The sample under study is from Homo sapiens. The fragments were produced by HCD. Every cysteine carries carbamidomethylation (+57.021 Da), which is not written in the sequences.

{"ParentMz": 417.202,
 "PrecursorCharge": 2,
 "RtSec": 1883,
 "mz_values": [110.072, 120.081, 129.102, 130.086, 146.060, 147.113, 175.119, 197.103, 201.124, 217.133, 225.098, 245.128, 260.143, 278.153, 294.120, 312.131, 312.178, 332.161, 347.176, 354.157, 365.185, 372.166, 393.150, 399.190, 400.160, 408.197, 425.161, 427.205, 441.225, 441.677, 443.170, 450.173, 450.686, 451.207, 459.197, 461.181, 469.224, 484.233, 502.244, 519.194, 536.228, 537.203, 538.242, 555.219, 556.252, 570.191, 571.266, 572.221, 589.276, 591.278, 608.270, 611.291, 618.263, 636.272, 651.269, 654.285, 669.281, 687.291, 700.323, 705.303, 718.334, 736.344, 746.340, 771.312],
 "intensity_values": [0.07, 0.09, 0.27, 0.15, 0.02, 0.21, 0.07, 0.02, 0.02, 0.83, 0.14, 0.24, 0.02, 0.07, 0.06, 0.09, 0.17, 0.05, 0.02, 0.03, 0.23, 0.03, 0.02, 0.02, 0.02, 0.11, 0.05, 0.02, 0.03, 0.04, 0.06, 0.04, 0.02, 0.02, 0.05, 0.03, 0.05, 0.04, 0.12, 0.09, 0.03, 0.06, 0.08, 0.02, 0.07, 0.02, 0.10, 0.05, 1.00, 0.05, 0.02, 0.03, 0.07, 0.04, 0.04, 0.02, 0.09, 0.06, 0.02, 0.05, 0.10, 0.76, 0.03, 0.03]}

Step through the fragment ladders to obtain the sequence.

The neutral mass calculated from the precursor m/z 417.202 and charge 2+ is 832.389 Da.

The y ladder begins at 19.018 (water plus a proton) and is read from the C-terminus:
y1 147.113: +128.095 = K
y2 278.153: +131.040 = M
y3 365.185: +87.032 = S
y4 502.244: +137.059 = H
y5 589.276: +87.032 = S
y6 736.344: +147.068 = F
Remaining mass between the last y ion and MH+: 97.05 = P

b ladder, starting at 1.007 for a proton, read from the N-terminus:
b2 245.128: +244.121 = maybe F + P, or L/I + M; order not shown
b3 332.161: +87.033 = S
b4 469.224: +137.063 = H
b5 556.252: +87.028 = S
b6 687.291: +131.039 = M
Step from the final b ion to the whole peptide (MH+ - H2O): 128.10 = K

For the matched peptide, PFSHSMK, the calculated mass is 832.390 Da.

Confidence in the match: very strong
Assigned peaks:
m/z 110.072: imm. H
m/z 120.081: imm. F
m/z 129.102: y1-H2O+
m/z 130.086: y1-NH3+
m/z 147.113: y1+
m/z 197.103: internal SH-CO
m/z 217.133: a2+
m/z 225.098: internal SH
m/z 245.128: b2+
m/z 260.143: y2-H2O+
m/z 278.153: y2+
m/z 294.120: internal SHS-H2O
m/z 312.131: internal SHS
m/z 332.161: b3+
m/z 347.176: y3-H2O+
m/z 354.157: internal FSH-H2O
m/z 365.185: y3+
m/z 372.166: internal FSH
m/z 408.197: p-H2O++
m/z 441.225: a4+
m/z 443.170: internal SHSM
m/z 451.207: b4-H2O+
m/z 459.197: internal FSHS
m/z 469.224: b4+
m/z 484.233: y4-H2O+
m/z 502.244: y4+
m/z 538.242: b5-H2O+
m/z 556.252: b5+
m/z 571.266: y5-H2O+
m/z 589.276: y5+
m/z 669.281: b6-H2O+
m/z 687.291: b6+
m/z 718.334: y6-H2O+
m/z 736.344: y6+